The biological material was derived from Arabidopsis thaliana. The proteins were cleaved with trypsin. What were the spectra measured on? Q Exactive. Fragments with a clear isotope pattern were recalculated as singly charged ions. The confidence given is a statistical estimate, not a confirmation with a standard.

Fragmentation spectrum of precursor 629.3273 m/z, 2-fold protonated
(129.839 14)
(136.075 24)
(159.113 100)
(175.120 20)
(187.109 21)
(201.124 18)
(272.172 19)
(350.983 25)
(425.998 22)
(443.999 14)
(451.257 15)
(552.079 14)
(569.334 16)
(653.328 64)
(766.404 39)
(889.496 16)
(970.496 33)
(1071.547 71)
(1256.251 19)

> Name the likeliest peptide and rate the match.
- SVTGFLSDLYR [confident, 99%]

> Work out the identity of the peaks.
136.075	immonium Y
159.113	a2+
175.120	y1+
187.109	b2+
201.124	VT internal
653.328	y5+
766.404	y6+
970.496	y8+
1071.547	y9+

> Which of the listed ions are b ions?
b2.

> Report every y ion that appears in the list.
y1, y5, y6, y8 and y9.

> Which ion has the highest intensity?
mz=159.113; ion=a2+; description=the first 2 residues (SV), charge 1+, minus CO

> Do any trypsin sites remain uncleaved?
Missed sites: 0.